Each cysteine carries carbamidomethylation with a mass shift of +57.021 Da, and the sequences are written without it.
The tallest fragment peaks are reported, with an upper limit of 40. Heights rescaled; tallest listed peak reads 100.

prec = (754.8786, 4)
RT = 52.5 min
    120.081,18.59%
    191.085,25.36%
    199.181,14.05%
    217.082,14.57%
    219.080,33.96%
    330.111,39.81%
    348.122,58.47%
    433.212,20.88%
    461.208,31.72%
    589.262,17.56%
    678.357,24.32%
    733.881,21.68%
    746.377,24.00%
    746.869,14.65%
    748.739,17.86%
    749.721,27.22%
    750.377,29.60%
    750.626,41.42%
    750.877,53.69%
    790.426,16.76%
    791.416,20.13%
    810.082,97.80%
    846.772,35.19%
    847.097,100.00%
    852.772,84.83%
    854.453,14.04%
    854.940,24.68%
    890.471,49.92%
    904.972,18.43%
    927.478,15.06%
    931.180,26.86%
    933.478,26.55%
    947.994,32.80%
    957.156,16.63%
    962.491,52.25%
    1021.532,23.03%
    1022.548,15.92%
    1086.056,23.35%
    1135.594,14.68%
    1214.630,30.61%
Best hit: MSEIQGTVEFSVELHKFYNVDLFQR
ID confidence: 99%
Monoisotopic mass: 3015.4800 Da | Precursor mass error: +1.7 ppm | Bonds covered: 13 of 24 | Neutral mass: 3015.485 Da
Interpreted peaks: 120.08 = immonium F, 191.09 = a2, 217.08 = SE internal, 219.08 = b2, 330.11 = b3-H2O, 348.12 = b3, 433.21 = a4, 461.21 = b4, 589.26 = b5, 678.36 = y5, 733.88 = y11(2+), 750.38 = p-H2O(4+), 750.63 = p-NH3(4+), 750.88 = p-NH3(4+) 13C, 790.43 = y12(2+), 810.08 = y20(3+), 852.77 = y21(3+), 854.94 = y13(2+), 890.47 = y22(3+), 933.48 = y23(3+), 947.99 = y15(2+), 962.49 = y24(3+), 1021.53 = y16(2+), 1086.06 = y17(2+), 1135.59 = y18(2+), 1214.63 = y20(2+)

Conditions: Sample conditions: run type: standard. Acquired with HCD fragmentation. Sample: chemically synthesised peptides.